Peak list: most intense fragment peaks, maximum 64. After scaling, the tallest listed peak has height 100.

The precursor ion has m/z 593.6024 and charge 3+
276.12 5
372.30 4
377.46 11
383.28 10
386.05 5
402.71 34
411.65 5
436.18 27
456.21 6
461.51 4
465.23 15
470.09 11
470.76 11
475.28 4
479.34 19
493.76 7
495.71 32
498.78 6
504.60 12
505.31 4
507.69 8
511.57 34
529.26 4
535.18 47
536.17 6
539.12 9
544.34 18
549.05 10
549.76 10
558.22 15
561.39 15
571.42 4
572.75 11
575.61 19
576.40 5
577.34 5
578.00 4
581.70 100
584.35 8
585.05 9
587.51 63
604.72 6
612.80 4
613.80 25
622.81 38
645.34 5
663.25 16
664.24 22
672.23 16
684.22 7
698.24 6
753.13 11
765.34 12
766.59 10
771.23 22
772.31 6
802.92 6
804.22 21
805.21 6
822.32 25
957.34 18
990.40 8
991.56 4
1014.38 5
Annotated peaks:
| m/z | ion |
|---|---|
| 276.12 | y2 |
| 436.18 | y3 |
| 535.18 | y4 |
| 664.24 | y5 |
| 765.34 | y6 |
| 383.28 | y6++ |
| 822.32 | y7 |
| 411.65 | y7++ |
| 504.60 | y8++ |
| 684.22 | b6 |
| 771.23 | b7 |
| 386.05 | b7++ |
| 957.34 | b8 |
| 479.34 | b8++ |
| 1014.38 | b9 |
| 507.69 | b9++ |
| 558.22 | b10++ |
| 622.81 | b11++ |
| 672.23 | b12++ |
| 802.92 | b14++ |
| 402.71 | y7-H2O++ |
| 990.40 | y8-H2O |
| 495.71 | y8-H2O++ |
| 612.80 | y10-H2O++ |
| 698.24 | y12-H2O++ |
| 663.25 | b12-H2O++ |
| 587.51 | precursor-H2O+++ |
| 536.17 | y4 M+1 |
| 772.31 | b7 M+1 |
| 991.56 | y8-H2O M+1 |
Hits:
- LDHGNFSWGTEVC(+57.02)TR (0.99)
Modifications: carbamidomethylation on C13 | Molecular formula: C76H111N23O25S | Mass error: +0.6 ppm | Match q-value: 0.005 | Source protein: 40S ribosomal protein S8 (PAPYR_8712, A0ABQ8UH82) | Location: 60-74 | Taxon: Paratrimastix pyriformis | Stretches of unproven order: L1-F6

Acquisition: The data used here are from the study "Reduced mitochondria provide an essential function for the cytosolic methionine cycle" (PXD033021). Sample species: Paratrimastix pyriformis. Experimental condition: material: cells; tmt channels: differential centrifugation subcellular fractions (LOPIT). Digestion protease: trypsin. The peptide ions were fragmented by CID; the mass spectrometer was Orbitrap Fusion. MS2 resolution: low (0.5 m/z tolerance).